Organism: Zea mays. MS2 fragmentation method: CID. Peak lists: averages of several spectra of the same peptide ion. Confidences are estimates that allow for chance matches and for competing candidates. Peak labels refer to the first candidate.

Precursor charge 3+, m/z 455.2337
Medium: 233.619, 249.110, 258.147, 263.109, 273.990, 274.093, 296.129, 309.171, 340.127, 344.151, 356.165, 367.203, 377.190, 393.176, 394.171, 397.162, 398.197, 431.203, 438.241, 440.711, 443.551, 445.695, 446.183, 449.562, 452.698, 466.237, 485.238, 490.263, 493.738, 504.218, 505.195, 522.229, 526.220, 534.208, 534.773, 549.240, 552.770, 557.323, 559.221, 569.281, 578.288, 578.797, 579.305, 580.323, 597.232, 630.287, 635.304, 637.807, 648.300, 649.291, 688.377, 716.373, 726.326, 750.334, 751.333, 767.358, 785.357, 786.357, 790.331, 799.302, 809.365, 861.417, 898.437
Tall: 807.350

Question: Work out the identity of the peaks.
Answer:
ion	m/z
b5^2	233.619
b3	296.129
y7^2	393.176
a5	438.241
y8-18^2	440.711
b5	466.237
y5	485.238
y10^2	534.773
y11-18^2	569.281
y11^2	578.288
y11^2 isotope	578.797
b6	579.305
y6-18	630.287
y12-18^2	637.807
y6	648.300
a7	688.377
b7	716.373
y7-18	767.358
y7	785.357
b8-18	861.417
y8	898.437

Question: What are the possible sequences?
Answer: AHSAVLHYSHGGK, probability 0.99